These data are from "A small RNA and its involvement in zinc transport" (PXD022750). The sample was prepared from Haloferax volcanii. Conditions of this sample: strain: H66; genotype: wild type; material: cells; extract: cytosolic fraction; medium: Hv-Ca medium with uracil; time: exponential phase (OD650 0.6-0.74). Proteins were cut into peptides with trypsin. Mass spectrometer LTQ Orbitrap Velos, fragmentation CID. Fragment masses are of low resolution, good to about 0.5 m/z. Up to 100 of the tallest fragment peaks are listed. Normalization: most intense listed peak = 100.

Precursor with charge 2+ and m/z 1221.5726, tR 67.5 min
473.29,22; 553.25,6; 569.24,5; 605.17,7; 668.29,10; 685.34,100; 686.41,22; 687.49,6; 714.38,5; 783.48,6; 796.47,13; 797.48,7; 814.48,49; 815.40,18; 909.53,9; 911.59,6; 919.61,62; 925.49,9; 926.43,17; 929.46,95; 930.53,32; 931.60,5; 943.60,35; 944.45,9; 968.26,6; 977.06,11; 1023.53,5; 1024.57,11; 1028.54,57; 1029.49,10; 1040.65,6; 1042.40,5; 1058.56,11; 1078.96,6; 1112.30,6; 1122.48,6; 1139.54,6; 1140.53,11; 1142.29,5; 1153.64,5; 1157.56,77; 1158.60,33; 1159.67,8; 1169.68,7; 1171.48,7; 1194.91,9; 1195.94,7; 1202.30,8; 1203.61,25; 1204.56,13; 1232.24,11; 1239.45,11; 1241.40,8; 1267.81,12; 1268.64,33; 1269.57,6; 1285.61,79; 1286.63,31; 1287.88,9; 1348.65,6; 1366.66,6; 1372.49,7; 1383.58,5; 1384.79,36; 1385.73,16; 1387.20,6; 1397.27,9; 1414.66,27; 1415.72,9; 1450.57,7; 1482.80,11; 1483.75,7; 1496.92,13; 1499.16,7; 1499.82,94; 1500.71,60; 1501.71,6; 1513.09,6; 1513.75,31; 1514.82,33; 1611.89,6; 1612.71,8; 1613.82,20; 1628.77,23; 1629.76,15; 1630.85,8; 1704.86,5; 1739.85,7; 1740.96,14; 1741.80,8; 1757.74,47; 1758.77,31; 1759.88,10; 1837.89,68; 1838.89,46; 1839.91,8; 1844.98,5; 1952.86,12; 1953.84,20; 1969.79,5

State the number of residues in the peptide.
21 residues in total.

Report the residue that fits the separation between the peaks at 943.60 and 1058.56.
For a gap of 114.96, the match is aspartate (D), with residue mass 115.03.

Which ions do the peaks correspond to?
473.29 (y4) | 685.34 (y6) | 814.48 (y7) | 929.46 (y8) | 1028.54 (y9) | 1157.56 (y10) | 1285.61 (y11) | 1384.79 (y12) | 1499.82 (y13) | 1612.71 (y14) | 1740.96 (y15) | 1837.89 (y16) | 919.61 (y16++) | 977.06 (y17++) | 605.17 (b5) | 943.60 (b8) | 1058.56 (b9) | 1414.66 (b12) | 1513.75 (b13) | 1628.77 (b14) | 1757.74 (b15) | 1969.79 (b17) | 668.29 (y6-NH3) | 796.47 (y7-H2O) | 1366.66 (y12-H2O) | 925.49 (b8-H2O) | 926.43 (b8-NH3) | 1739.85 (b15-H2O) | 1140.53 (b10-NH3 or y10-NH3) | 1268.64 (b11-NH3 or y11-NH3) | 1952.86 (y17 or b17-NH3) | 686.41 (y6 M+1) | 815.40 (y7 M+1) | 930.53 (y8 M+1) | 944.45 (b8 M+1) | 1029.49 (y9 M+1) | 1158.60 (y10 M+1) | 1286.63 (y11 M+1) | 1385.73 (y12 M+1) | 1415.72 (b12 M+1) | 1500.71 (y13 M+1) | 1514.82 (b13 M+1) | 1629.76 (b14 M+1) | 1741.80 (y15 M+1) | 1758.77 (b15 M+1) | 1838.89 (y16 M+1)

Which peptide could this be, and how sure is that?
FNLDDPQIDVQEVDEPDLNAR
Confidence: confident

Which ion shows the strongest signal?
Ion: y6. m/z: 685.34. Corresponds to the last 6 residues (PDLNAR), charge 1+.

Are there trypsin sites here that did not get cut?
Zero.

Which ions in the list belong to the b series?
b5, b8, b9, b12, b13, b14, b15 and b17.

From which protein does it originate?
Small ribosomal subunit protein uS3 (rps3, A0A8T5CAT6), residues 73 to 93.